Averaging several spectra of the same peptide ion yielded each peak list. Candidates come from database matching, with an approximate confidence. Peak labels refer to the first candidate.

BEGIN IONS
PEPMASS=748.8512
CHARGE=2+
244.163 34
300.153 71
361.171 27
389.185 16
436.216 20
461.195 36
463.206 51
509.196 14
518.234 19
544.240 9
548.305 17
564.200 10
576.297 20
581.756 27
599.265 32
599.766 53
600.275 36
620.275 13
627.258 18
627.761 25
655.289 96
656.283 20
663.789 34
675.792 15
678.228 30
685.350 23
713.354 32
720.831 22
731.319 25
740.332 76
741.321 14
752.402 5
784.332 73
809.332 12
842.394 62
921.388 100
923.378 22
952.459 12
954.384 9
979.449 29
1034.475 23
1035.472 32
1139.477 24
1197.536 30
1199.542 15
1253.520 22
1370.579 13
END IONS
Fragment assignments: 244.16 (y2), 300.15 (b3), 461.20 (y7(2+)), 463.21 (b4), 518.23 (y4), 548.31 (a5), 576.30 (b5), 599.27 (y9(2+)), 627.26 (b10(2+)), 627.76 (b10(2+) isotope), 655.29 (y5), 656.28 (y5 isotope), 663.79 (y10(2+)), 675.79 (b11(2+)), 685.35 (a6), 713.35 (b6), 740.33 (parent-NH3(2+)), 784.33 (y6), 842.39 (b7), 921.39 (y7), 979.45 (b8), 1034.48 (y8), 1139.48 (b9), 1197.54 (y9), 1253.52 (b10)
Interpretation: GLEYLHEHC[Carbamidomethyl]NPK, confident
Modifications: carbamidomethylation on C9
Cleavages seen: 10 of 11
Stretches of unproven order: G1-L2

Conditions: The specimen is from Zea mays. The peptide ions were fragmented by CID.